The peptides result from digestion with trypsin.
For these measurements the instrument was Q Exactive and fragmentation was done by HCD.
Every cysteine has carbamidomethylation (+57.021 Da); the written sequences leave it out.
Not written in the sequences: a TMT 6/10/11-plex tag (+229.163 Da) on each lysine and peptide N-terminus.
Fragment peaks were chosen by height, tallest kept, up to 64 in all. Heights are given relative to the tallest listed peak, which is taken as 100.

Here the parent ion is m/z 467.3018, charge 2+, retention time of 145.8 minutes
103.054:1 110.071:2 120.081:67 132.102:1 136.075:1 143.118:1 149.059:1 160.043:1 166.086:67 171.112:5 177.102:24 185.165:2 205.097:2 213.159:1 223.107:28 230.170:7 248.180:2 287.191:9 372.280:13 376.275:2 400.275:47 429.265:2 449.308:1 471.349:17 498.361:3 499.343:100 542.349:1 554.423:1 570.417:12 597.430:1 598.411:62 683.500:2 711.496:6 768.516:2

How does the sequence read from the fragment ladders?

A neutral mass of 932.589 Da follows from the precursor at m/z 467.3018 with charge 2+.

b ladder (N-terminus first), start = proton (1.007):
b1 287.191: +286.184 = G with the terminal +229.16
b2 400.275: +113.084 = L/I
b3 499.343: +99.068 = V
b4 598.411: +99.068 = V
b5 711.496: +113.085 = L/I
b6 768.516: +57.020 = G
From the final b ion to the whole peptide (MH+ minus water): 147.07 = F

Answer: the peptide is GLVVLGF, with calculated mass 932.590 Da. Caveat: nothing in these steps tells L from I.

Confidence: very high
Matched peaks: 120.081: imm(F), 143.118: int(LG-CO), 166.086: y1, 171.112: int(LG), 185.165: int(LV-CO), 205.097: y2-H2O, 213.159: int(LV), 223.107: y2, 230.170: intact tag, 287.191: b1, 372.280: a2, 400.275: b2, 471.349: a3, 499.343: b3, 570.417: a4, 598.411: b4, 683.500: a5, 711.496: b5, 768.516: b6